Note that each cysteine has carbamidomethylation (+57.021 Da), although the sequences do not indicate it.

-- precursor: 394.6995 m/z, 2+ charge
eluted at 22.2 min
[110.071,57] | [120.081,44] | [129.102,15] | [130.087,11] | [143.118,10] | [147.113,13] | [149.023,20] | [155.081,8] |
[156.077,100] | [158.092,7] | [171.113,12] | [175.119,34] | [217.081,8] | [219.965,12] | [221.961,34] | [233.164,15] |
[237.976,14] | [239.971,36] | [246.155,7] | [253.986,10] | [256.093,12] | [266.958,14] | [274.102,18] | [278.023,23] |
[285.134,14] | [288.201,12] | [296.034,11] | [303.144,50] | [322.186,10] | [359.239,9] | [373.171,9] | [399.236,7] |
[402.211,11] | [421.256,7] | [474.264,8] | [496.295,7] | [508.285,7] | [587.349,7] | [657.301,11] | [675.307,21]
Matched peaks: 156.077 (y1 +H), 303.144 (y2 +F), 402.211 (y3 +V), 675.307 (y6 +GSE), 171.113 (b2 +IG), 285.134 (y2-18), 657.301 (y6-18), 143.118 (a2), 217.081 (internal-SE), 256.093 (internal-GSE-18), 274.102 (internal-GSE), 373.171 (internal-GSEV), 110.071 (H immonium), 120.081 (F immonium)
Peptide call: IGSEVFH
Match confidence: 0.99
Calculated monoisotopic mass: 787.3865 Da
Mass error: -2.5 ppm
Bonds covered: 5 of 6
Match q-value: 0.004
Neutral mass: 787.384 Da
Residues whose order the peaks leave open: S3-E4

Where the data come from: The proteins were cleaved with trypsin. The peptide ions were fragmented by HCD; the mass spectrometer was Q Exactive.